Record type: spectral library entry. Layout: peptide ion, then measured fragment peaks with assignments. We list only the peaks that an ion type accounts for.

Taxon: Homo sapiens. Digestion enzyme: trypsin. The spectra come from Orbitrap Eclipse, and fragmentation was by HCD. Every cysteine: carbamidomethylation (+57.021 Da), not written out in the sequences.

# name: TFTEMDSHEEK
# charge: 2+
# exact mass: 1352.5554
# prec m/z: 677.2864
m/z        rel_int    annotation
120.081    16         F immonium
129.102    10         y1-H2O+
130.086    4          y1-NH3+
147.112    7          y1+
221.129    100        a2+
225.098    3          int. SH
249.125    26         b2+
258.147    12         y2-H2O+
267.108    4          int. HE
276.155    6          y2+
332.163    4          b3-H2O+
350.174    4          b3+
354.138    4          int. SHE
387.188    7          y3-H2O+
405.199    4          y3+
461.207    3          b4-H2O+
469.168    3          int. DSHE
494.188    2          y8-NH3++
542.262    6          y4+
544.226    7          y9-H2O++
553.229    15         y9++
626.754    3          y10++
629.288    11         y5+
668.287    10         parent-H2O++
744.318    13         y6+
857.357    3          y7-H2O+
875.354    24         y7+
986.406    3          y8-H2O+
1004.392   18         y8+
1087.445   5          y9-H2O+
1105.442   52         y9+
END
ID confidence: 0.99

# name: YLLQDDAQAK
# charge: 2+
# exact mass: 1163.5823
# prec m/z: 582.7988
m/z        rel_int    annotation
129.101    7          y1-H2O+
136.075    100        Y immonium
147.111    7          y1+
201.124    4          y2-NH3+
218.149    11         y2+
249.159    76         a2+
277.155    50         b2+
346.209    4          y3+
417.245    8          y4+
444.725    11         y8++
532.273    10         y5+
647.299    32         y6+
757.348    6          y7-H2O+
758.335    19         y7-NH3+
775.357    39         y7+
888.443    83         y8+
1001.527   10         y9+
END
ID confidence: 0.99